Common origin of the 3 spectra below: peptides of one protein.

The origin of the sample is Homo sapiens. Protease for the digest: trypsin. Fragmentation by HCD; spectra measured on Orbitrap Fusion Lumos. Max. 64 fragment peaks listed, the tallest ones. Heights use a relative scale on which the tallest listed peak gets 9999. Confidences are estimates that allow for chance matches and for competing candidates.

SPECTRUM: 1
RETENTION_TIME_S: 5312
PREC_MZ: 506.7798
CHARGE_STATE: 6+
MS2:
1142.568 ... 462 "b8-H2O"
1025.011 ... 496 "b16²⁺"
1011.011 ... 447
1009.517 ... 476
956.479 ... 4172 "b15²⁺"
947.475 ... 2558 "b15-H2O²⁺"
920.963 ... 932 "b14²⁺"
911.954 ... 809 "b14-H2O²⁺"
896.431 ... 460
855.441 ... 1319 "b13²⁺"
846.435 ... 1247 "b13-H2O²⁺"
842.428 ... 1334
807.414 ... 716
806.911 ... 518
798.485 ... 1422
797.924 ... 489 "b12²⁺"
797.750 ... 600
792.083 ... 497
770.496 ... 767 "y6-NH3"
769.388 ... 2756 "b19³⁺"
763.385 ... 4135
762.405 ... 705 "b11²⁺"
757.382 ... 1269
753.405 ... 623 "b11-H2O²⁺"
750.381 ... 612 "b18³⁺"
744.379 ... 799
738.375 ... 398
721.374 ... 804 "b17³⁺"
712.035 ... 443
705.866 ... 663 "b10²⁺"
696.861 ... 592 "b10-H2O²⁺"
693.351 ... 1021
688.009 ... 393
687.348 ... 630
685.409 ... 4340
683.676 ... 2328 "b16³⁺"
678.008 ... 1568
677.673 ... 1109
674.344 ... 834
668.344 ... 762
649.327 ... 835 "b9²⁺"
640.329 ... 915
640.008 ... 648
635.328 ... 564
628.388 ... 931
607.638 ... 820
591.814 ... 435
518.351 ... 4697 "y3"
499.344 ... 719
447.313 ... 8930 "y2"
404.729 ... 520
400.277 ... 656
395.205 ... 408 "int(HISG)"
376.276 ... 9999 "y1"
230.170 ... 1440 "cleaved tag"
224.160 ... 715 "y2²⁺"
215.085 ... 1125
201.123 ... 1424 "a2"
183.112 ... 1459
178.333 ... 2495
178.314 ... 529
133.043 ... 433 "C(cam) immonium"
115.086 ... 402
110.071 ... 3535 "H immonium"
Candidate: EVC[Carbamidomethyl]DEVK[TMT6plex]AHLLADMAHISGLVAAK[TMT6plex], 99%

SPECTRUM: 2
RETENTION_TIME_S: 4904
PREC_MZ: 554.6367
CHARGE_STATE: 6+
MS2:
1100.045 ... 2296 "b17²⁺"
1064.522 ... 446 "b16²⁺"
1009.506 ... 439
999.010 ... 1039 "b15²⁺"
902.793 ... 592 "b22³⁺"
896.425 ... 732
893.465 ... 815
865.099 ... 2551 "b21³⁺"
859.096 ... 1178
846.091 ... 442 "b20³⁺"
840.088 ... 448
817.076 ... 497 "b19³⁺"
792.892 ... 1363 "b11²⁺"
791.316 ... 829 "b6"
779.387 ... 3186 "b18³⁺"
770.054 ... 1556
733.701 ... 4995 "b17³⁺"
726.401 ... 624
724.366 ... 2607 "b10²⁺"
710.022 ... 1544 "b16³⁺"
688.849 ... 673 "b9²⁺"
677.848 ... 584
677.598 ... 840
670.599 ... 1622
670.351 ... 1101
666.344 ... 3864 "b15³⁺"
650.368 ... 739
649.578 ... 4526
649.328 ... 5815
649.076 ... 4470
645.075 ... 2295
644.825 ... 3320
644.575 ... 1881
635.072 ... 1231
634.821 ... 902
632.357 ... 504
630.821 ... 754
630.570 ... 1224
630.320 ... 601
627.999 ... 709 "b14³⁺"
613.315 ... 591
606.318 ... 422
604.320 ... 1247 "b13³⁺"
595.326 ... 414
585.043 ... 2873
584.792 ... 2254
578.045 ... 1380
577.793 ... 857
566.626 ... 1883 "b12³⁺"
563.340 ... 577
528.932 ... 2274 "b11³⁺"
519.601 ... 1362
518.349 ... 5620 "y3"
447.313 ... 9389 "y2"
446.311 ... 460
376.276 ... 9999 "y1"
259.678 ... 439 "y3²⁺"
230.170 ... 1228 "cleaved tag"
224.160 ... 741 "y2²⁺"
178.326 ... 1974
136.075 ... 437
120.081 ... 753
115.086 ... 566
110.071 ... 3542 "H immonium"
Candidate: MREVC[Carbamidomethyl]DEVK[TMT6plex]AHLLADMAHISGLVAAK[TMT6plex], 99%

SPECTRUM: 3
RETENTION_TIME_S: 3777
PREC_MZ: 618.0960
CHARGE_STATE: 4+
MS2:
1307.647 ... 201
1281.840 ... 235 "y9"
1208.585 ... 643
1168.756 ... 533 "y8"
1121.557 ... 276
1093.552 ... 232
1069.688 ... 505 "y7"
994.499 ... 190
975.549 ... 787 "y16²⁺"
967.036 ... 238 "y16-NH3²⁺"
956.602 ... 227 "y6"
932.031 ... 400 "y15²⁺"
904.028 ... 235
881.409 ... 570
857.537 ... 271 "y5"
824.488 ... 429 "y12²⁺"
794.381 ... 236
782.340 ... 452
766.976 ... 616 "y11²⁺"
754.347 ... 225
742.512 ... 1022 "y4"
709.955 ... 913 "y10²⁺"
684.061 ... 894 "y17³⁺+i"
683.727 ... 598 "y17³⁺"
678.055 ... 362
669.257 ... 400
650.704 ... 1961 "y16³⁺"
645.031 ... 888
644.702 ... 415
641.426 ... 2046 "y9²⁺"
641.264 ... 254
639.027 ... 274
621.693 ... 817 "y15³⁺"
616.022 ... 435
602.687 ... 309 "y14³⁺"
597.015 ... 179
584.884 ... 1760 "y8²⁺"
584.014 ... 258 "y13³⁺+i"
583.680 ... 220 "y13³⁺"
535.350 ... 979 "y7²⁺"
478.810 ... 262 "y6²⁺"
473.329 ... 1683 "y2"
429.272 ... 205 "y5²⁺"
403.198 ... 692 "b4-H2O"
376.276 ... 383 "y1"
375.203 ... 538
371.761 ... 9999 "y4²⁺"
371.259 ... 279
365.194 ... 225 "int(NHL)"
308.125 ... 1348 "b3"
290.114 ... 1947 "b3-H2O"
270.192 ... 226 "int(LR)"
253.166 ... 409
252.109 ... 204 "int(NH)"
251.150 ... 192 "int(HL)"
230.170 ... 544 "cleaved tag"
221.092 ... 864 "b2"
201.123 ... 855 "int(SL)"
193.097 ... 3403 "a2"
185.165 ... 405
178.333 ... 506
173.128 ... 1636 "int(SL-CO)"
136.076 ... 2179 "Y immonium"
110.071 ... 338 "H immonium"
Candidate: GYSLVSGGTDNHLVLVDLRPK[TMT6plex], 99%

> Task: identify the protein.
Serine hydroxymethyltransferase, mitochondrial (SHMT2, P34897).

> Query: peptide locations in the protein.
MREVCDEVKAHLLADMAHISGLVAAK (237-262), EVCDEVKAHLLADMAHISGLVAAK (239-262), GYSLVSGGTDNHLVLVDLRPK (369-389).

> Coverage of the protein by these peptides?
The protein has 504 residues and they cover 47 of them (9%).